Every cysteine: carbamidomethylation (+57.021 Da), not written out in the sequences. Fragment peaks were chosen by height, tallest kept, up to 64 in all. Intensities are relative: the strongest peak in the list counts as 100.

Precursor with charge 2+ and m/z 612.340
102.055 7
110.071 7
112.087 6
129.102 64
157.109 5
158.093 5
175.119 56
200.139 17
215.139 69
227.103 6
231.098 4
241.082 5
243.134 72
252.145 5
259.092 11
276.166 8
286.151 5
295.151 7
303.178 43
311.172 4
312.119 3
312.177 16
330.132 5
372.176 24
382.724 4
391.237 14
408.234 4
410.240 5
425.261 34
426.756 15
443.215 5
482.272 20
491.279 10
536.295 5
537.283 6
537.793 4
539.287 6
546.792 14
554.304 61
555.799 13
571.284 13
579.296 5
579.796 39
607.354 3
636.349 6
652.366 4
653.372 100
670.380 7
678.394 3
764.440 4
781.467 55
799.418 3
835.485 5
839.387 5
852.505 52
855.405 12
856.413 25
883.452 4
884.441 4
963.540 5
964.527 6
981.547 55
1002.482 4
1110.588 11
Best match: LEEAKVELHR, high
Mods: none
Formula: C53H90N16O17
Explained intensity: 76%
Backbone bonds with an ion: 9 of 9
Residues the ladder does not order: none
Fragment ions:
mz,ion
653.372,y5
243.134,b2
215.139,a2
554.304,y4
175.119,y1
981.547,y8
781.467,y6
852.505,y7
425.261,y3
372.176,b3
482.272,y8-18^2
200.139,int AK
312.177,y2
426.756,y7^2
391.237,y6^2
546.792,y9-18^2
555.799,y9^2
259.092,int EE
1110.588,y9
491.279,y8^2
102.055,E immonium
110.071,H immonium
670.380,b6
295.151,y2-17
537.283,y4-17
964.527,y8-17
636.349,y5-17
112.087,R-17 immonium
963.540,y8-18
443.215,b4
157.109,y1-18
241.082,int EE-18
835.485,y7-17
158.093,y1-17
330.132,int EEA
536.295,y4-18
652.366,b6-18
408.234,y3-17
231.098,int EE-28
764.440,y6-17
382.724,y6-17^2
312.119,int EEA-18
799.418,b7

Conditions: Recorded for this sample: run type: standard. The spectra were recorded with HCD fragmentation. Material: synthetic peptides.